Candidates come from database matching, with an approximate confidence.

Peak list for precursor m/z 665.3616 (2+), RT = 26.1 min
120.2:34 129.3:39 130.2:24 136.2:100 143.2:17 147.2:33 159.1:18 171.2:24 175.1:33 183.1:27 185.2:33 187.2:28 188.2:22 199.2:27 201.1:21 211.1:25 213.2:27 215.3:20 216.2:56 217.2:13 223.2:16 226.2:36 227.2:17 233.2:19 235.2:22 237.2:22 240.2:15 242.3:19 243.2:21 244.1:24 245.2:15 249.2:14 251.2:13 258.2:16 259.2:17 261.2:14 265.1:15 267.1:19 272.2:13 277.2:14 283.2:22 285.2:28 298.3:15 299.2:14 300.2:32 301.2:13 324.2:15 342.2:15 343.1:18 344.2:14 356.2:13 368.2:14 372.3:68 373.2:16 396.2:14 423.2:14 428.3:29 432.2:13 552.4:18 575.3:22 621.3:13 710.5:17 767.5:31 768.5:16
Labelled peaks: 147.2 = y1+ +K, 372.3 = y3+ +PQ, 710.5 = y6+ +PQL, 767.5 = y7+ +G, 216.2 = b2+ +NT, 258.2 = y2-NH3+, 199.2 = b2-NH3+, 285.2 = b3-H2O+, 432.2 = b4-H2O+, 120.2 = imm(F), 373.2 = y3+ isotope, 768.5 = y7+ isotope
Leading candidate: NTSFIGPQLPQK
Confidence: 0.90
Matched intensity: 24%
Cleavages seen: 5 of 11
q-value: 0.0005
Protein: Ubiquitin carboxyl-terminal hydrolase (724537, A0A7M7M4D6)
Organism: Apis mellifera
Precursor neutral mass: 1328.709 Da
Order not fixed by the main ion series: N1-T2, S3-I5, P7-L9, P10-Q11

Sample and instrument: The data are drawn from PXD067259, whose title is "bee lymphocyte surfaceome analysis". The sample originates from Apis mellifera. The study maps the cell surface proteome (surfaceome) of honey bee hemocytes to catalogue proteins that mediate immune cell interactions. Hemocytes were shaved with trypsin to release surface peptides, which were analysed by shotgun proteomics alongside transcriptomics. The sample: material: hemocytes; extract: cell-surface tryptic shaving peptides. enzyme=trypsin. Setup: Orbitrap Exploris 240, HCD. Fragment m/z values are accurate only to about 0.5.